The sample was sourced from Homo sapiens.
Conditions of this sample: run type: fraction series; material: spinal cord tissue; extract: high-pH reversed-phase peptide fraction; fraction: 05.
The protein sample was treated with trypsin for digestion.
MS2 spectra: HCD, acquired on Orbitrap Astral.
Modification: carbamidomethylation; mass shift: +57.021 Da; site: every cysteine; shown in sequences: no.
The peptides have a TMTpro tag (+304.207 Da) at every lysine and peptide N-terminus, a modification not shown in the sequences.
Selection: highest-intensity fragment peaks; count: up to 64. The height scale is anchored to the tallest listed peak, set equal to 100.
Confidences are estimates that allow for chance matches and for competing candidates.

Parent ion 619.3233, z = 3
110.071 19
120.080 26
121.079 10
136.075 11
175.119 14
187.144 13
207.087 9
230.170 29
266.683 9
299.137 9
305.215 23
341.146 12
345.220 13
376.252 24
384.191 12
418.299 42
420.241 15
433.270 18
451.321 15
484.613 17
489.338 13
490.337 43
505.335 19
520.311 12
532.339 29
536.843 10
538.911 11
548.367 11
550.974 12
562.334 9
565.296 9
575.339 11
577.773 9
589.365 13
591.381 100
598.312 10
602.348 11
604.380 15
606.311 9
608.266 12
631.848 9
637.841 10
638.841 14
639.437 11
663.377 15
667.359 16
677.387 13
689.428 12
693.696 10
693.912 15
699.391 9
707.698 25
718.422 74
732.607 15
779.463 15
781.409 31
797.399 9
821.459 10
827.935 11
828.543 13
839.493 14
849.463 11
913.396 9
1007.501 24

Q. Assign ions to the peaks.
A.
immonium H 110.071
y_1 175.119
tag ion 305.215
PEN internal 341.146
b_1 418.299
b_2 604.380
y_6 667.359
b_3 718.422
y_7 781.409
b_11-NH3++ 797.399
b_4 849.463
y_9 1007.501

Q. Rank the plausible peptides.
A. LWNMPENNGLHAR
Match confidence: very strong

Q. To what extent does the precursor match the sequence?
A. Theoretical m/z 619.3234; mass error -0.2 ppm.